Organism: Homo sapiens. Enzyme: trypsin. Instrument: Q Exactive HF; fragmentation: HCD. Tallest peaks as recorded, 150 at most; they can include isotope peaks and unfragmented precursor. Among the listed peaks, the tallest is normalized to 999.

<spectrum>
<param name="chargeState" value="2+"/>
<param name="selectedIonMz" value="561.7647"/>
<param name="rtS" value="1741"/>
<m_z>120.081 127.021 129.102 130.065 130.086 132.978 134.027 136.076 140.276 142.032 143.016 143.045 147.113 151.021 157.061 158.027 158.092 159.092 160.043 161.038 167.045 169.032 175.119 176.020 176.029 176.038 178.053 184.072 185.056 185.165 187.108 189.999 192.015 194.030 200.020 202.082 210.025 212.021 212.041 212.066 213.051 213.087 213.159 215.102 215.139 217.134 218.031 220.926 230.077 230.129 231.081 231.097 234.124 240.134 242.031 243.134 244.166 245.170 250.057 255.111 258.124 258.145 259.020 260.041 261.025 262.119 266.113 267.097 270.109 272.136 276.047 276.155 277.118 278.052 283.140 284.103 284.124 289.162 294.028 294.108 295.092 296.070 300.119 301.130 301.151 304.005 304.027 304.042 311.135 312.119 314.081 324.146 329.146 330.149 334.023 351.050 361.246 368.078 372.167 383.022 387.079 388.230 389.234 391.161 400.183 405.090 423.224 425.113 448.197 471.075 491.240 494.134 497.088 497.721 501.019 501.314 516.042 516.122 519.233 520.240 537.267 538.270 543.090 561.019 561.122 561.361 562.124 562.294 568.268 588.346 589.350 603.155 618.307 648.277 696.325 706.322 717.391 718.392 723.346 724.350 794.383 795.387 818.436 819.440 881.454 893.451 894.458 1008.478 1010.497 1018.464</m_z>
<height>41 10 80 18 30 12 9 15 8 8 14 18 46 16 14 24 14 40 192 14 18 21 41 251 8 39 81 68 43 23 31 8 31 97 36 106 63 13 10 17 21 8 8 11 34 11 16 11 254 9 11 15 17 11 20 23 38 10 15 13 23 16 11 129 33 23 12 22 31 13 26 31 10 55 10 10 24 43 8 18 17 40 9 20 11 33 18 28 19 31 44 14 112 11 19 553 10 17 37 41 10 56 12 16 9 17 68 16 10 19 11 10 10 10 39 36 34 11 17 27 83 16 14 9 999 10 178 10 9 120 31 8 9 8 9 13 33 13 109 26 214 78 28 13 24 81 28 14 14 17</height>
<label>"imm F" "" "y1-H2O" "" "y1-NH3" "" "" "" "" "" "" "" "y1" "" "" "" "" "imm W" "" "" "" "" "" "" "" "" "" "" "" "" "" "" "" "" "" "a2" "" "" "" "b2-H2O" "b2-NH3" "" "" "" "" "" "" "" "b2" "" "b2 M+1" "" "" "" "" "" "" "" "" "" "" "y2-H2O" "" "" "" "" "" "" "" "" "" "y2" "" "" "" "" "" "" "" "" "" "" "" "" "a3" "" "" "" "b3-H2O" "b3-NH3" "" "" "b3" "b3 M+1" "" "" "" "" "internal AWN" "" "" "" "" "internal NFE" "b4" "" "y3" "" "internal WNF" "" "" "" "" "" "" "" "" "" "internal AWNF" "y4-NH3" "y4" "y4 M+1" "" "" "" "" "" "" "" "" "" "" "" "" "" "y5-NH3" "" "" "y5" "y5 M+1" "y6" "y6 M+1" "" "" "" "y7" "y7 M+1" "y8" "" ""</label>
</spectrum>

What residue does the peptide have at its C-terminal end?
Lysine, written K.

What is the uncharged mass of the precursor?
Multiplying (m/z − 1.00728) by 2 gives a neutral mass of 1121.515 Da.

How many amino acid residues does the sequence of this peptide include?
9 residues in total.

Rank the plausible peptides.
1. NDVAWNFEK - 99%

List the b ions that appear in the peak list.
b2, b3 and b4.

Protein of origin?
Glutathione peroxidase 1 (GPX1, P07203), residues 158 to 166.

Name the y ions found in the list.
y1, y2, y3, y4, y5, y6, y7 and y8.

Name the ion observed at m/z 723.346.
The peak at m/z 723.346 comes from y5, that is, the last 5 residues (WNFEK), charge 1+.